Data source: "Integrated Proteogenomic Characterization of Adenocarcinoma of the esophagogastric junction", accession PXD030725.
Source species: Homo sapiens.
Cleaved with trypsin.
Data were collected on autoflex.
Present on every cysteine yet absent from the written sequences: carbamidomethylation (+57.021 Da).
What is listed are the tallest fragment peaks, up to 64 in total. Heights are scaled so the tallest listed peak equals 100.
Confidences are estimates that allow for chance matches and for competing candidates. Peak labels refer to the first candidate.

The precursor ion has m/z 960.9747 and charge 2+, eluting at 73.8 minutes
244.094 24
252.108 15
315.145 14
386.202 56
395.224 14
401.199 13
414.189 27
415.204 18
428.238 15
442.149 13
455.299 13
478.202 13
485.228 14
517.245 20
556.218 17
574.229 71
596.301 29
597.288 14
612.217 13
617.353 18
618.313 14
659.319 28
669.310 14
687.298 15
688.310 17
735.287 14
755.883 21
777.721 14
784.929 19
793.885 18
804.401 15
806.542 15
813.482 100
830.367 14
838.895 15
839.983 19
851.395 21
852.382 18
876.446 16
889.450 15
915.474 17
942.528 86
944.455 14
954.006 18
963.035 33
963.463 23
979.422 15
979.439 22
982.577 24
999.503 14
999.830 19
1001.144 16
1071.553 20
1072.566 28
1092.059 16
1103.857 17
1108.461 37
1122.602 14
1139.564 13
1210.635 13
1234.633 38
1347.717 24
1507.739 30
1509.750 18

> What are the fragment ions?
813.482 y7+, 942.528 y8+, 1234.633 y10+, 1347.717 y11+, 1507.739 y12+, 244.094 b3+, 574.229 b6+, 979.422 b9+, 1108.461 b10+, 556.218 b6-H2O+, 669.310 b7-H2O+

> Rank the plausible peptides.
GGEAVCLYEEPVSELLR, firm, 99%

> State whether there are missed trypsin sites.
Zero missed sites.

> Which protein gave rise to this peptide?
Beta-mannosidase (MANBA, O00462), residues 743 to 759.